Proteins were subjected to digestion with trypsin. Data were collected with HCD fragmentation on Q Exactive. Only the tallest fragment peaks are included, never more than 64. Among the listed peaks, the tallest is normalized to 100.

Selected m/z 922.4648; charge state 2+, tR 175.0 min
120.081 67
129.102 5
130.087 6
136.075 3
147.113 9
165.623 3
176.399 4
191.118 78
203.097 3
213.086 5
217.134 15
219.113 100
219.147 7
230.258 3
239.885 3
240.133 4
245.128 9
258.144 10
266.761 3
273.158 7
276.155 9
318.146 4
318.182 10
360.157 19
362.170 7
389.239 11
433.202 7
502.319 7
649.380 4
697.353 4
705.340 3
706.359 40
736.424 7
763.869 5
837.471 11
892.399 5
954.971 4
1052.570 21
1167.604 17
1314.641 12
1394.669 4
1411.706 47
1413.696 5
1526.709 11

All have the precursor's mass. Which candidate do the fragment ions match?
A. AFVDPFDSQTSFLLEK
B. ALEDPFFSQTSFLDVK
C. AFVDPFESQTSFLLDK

Answer: A (AFVDPFDSQTSFLLEK).

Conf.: 99%
Interpreted peaks:
147.113: y1
276.155: y2
389.239: y3
502.319: y4
736.424: y6
837.471: y7
1052.570: y9
1167.604: y10
1314.641: y11
1411.706: y12
706.359: y12²⁺
763.869: y13²⁺
219.113: b2
318.182: b3
433.202: b4
129.102: y1-H2O
130.087: y1-NH3
258.144: y2-H2O
1394.669: y12-NH3
697.353: y12-H2O²⁺
191.118: a2
213.086: DP internal
217.134: PF-CO internal
245.128: PF internal
360.157: DPF internal
362.170: FVD internal
120.081: Imm-F